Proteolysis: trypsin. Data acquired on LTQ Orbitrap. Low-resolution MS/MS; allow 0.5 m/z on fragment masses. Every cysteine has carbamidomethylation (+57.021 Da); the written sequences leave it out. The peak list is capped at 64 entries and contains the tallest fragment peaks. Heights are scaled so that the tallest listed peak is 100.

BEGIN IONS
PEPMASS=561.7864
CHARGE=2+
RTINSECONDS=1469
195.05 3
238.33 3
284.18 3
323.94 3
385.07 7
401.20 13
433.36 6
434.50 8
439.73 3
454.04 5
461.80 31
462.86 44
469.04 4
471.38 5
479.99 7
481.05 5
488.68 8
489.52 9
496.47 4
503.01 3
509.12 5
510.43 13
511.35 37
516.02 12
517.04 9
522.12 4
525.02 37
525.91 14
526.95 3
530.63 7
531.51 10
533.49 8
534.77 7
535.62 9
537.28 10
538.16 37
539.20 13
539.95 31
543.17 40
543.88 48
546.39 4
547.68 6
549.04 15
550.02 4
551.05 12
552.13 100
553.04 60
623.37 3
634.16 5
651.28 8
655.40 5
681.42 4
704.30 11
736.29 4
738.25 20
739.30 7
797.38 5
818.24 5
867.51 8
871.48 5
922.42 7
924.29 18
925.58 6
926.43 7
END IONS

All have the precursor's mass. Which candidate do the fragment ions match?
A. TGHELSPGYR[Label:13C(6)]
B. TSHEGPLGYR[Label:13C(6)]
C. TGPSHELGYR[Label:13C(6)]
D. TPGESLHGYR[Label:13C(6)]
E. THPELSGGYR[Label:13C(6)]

D, i.e. TPGESLHGYR[Label:13C(6)].

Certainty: very strong
Explained peaks: 385.07 b4, 401.20 y3, 454.04 b5-18, 462.86 y8^2, 511.35 y9^2, 538.16 y4, 539.20 y4+i, 634.16 y5-17, 651.28 y5, 704.30 b7-18, 738.25 y6, 739.30 y6+i, 924.29 y8 or b9-18